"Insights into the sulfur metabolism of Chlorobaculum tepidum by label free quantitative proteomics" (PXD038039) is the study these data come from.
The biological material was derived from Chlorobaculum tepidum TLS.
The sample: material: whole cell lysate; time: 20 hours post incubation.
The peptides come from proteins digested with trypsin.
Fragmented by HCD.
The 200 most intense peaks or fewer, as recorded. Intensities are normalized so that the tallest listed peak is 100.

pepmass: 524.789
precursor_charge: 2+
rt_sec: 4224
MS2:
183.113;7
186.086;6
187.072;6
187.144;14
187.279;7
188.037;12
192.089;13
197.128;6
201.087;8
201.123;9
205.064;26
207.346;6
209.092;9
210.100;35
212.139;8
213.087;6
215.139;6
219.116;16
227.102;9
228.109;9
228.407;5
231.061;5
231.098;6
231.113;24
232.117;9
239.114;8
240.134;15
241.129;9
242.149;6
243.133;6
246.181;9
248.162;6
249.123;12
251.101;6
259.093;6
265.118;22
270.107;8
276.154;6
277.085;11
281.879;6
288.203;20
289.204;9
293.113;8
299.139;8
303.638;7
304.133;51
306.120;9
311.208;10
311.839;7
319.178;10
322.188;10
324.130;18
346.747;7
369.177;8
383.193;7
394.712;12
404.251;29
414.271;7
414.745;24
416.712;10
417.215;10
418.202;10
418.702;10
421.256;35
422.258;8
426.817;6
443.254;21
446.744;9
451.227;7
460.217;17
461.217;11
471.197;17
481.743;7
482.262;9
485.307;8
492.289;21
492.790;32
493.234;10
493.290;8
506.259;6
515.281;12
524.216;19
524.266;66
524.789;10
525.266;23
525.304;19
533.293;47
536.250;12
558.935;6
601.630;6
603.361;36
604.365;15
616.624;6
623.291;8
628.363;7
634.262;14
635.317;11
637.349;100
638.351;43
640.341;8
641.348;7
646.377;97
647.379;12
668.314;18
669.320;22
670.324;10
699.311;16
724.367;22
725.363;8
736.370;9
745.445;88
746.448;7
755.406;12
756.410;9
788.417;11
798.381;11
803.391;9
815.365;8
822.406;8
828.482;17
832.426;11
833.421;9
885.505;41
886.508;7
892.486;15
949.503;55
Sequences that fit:
1. VGM(ox)VLEGTVK (near certain, 99%)
Mods: oxidation on M3 | Elemental formula: C45H81N11O15S | Matched intensity: 34% | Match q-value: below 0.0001 | Source protein: 30S ribosomal protein S1 (rpsA, Q8KFN4) | Organism: Chlorobaculum tepidum
Identified fragments: 246.181 y2, 404.251 y4, 533.293 y5, 646.377 y6, 745.445 y7, 892.486 y8, 446.744 y8 2+, 949.503 y9, 304.133 b3, 803.391 b8, 515.281 y5-H2O, 628.363 y6-H2O, 828.482 y8-CH4SO, 414.745 y8-CH4SO 2+, 885.505 y9-CH4SO, 240.134 b3-CH4SO, 638.351 b7-CH4SO, 492.790 precursor-CH4SO 2+, 524.789 precursor 2+, 417.215 internal GM(ox)VL, 493.290 precursor-CH4SO 2+ isotope, 647.379 y6 isotope, 746.448 y7 isotope, 886.508 y9-CH4SO isotope